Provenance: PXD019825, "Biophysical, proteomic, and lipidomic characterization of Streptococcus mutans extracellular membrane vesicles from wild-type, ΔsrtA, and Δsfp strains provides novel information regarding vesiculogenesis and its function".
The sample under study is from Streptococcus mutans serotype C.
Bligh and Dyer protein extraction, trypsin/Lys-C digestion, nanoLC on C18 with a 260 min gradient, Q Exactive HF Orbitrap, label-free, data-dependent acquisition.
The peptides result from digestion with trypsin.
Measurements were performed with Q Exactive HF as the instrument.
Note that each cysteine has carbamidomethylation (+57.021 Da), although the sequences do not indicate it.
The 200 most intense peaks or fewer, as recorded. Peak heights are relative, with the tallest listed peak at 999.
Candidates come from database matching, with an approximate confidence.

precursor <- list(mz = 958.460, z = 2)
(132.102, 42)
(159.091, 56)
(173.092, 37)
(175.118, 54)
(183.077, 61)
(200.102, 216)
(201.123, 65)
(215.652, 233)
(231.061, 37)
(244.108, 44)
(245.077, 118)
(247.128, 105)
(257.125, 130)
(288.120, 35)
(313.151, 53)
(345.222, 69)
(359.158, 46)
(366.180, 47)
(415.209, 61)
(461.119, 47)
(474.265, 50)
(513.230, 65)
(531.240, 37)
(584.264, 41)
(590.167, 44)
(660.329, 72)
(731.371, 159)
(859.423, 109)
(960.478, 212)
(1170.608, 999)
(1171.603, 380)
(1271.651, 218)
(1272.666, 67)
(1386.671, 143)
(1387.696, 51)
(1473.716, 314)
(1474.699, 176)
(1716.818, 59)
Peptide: AQGWSDTPLTQAGEEGIR - firm
PTMs: none
Bond coverage: 13 of 17
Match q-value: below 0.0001
Measured neutral mass: 1914.905 Da
Assignments: W immonium (159.09), y_1 (175.12), b_2-NH3 (183.08), b_2 (200.10), internal GW (244.11), b_3 (257.13), y_3 (345.22), y_4 (474.27), y_6 (660.33), y_7 (731.37), y_8 (859.42), y_9 (960.48), y_11 (1170.61), y_11 isotope (1171.60), y_12 (1271.65), y_13 (1386.67), y_14 (1473.72), y_16 (1716.82)